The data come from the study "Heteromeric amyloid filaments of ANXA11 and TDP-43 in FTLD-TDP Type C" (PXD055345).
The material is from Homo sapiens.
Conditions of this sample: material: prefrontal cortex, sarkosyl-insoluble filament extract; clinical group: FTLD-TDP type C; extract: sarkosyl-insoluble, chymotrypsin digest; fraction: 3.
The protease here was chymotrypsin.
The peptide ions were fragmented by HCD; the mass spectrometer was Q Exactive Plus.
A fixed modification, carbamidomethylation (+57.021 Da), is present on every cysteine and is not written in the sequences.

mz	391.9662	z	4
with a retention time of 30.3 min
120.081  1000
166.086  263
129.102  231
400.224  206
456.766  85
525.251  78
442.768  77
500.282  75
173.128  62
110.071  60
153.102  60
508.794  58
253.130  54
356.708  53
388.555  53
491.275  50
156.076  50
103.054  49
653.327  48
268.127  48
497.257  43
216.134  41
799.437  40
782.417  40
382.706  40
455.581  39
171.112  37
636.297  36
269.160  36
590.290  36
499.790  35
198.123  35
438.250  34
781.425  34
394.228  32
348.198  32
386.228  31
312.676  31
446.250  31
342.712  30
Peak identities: 120.081 -> b2-H2O^2+; 166.086 -> y1; 198.123 -> internal-SK-H2O; 216.134 -> internal-SK; 312.676 -> b5-NH3^2+; 348.198 -> b6-NH3^2+; 356.708 -> b6^2+; 400.224 -> b7^2+; 438.250 -> b12^3+; 456.766 -> b8^2+; 491.275 -> b9-H2O^2+; 500.282 -> b9^2+; 636.297 -> y6-NH3; 653.327 -> y6; 781.425 -> b7-H2O; 782.417 -> b7-NH3; 799.437 -> b7
Best candidate: KQRVEASISKANSF (90%)
Mods: none; Molecular formula: C67H113N21O22; Error: -0.8 ppm; Bond coverage: 6 of 13; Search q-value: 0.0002; Protein: Complement C4-A (C4A, P0C0L4); Position in protein: 1165-1178; Organism: Homo sapiens